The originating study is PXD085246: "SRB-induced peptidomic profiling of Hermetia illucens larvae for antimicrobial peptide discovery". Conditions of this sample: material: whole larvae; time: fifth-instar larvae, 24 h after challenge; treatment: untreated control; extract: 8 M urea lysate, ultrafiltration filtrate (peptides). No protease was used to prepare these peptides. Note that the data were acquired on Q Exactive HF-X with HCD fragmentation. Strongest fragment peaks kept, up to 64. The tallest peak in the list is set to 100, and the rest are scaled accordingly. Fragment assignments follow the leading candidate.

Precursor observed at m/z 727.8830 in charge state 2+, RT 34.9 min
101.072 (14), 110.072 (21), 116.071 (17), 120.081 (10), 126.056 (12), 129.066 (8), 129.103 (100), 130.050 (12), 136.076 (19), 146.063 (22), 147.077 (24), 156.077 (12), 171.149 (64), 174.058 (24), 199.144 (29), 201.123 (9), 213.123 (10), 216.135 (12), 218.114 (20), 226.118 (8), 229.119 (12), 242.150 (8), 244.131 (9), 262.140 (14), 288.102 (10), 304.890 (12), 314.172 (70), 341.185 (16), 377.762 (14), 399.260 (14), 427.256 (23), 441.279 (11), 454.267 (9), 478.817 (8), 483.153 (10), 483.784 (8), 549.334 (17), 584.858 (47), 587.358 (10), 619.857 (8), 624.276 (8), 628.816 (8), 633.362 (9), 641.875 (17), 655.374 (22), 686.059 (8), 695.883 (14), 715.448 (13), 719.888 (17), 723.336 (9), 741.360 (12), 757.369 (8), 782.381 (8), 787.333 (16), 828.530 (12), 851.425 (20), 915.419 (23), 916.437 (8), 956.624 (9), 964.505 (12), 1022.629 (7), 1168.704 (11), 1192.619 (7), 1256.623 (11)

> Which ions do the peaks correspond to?
| m/z | ion |
|---|---|
| 262.140 | y2 |
| 624.276 | y5 |
| 787.333 | y6 |
| 915.419 | y7 |
| 1256.623 | y10 |
| 628.816 | y10++ |
| 199.144 | b2 |
| 314.172 | b3 |
| 427.256 | b4 |
| 244.131 | y2-H2O |
| 723.336 | y6-CH4SO |
| 851.425 | y7-CH4SO |
| 1192.619 | y10-CH4SO |
| 171.149 | a2 |
| 399.260 | a4 |
| 695.883 | prec-CH4SO++ |
| 101.072 | Imm-Q |
| 136.076 | Imm-Y |

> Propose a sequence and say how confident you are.
VVDLIKYM[+15.9949]QSKD
Probability: 99%

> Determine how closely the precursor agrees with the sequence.
The deviation from the calculated m/z of 727.8816 is +1.9 ppm.

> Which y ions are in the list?
y2, y5, y6, y7 and y10.

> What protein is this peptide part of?
Glyceraldehyde-3-phosphate dehydrogenase (HERILL_LOCUS2364, A0A411NQF0), residues 321 to 332.

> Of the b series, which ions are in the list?
b2, b3 and b4.